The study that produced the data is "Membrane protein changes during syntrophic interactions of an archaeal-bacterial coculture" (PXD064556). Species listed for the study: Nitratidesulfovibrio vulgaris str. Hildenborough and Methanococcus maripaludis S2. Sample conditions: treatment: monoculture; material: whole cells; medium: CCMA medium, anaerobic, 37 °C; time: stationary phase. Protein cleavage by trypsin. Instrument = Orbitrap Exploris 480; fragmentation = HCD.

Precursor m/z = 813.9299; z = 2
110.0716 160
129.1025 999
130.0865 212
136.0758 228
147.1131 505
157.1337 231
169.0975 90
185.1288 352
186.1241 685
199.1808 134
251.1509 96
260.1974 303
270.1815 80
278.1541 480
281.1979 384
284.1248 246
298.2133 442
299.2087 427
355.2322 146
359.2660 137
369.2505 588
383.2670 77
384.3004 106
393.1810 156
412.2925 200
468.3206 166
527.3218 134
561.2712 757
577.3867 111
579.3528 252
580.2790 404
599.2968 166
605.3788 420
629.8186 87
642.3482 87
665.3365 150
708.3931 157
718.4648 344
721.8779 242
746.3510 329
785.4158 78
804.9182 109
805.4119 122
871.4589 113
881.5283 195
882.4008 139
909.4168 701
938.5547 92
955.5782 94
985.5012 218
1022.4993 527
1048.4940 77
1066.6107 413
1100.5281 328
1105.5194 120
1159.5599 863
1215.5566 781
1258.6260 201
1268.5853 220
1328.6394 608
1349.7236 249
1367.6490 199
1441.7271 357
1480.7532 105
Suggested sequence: GKLLDDNYEGYVLK, probability 65%; alternatively GKLIDDNYEGYVLK, probability 30%
I/L variants: identical fragment masses.
Observed mass: 1625.845 Da
Explained peaks (first sequence): 129.1025 y1-18; 130.0865 y1-17; 136.0758 imm. Y; 147.1131 y1; 169.0975 b2-17; 186.1241 b2; 260.1974 y2; 281.1979 b3-18; 299.2087 b3; 359.2660 y3; 384.3004 a4; 412.2925 b4; 527.3218 b5; 579.3528 y5; 642.3482 b6; 708.3931 y6; 785.4158 y13^2+; 804.9182 prec-18^2+; 805.4119 prec-17^2+; 871.4589 y7; 985.5012 y8; 1048.4940 b9; 1100.5281 y9; 1105.5194 b10; 1215.5566 y10; 1268.5853 b11; 1328.6394 y11; 1367.6490 b12; 1441.7271 y12
Looks chimeric with: AIIAVHLYGQPADMK/2 at m/z 813.94, with 185.1288 b2; 278.1541 y2; 298.2133 b3; 369.2505 b4; 393.1810 y3; 468.3206 b5; 561.2712 y5; 605.3788 b6; 718.4648 b7; 746.3510 y7; 881.5283 b8; 909.4168 y8; 938.5547 b9; 1022.4993 y9; 1066.6107 b10; 1159.5599 y10; 1258.6260 y11; 1349.7236 b13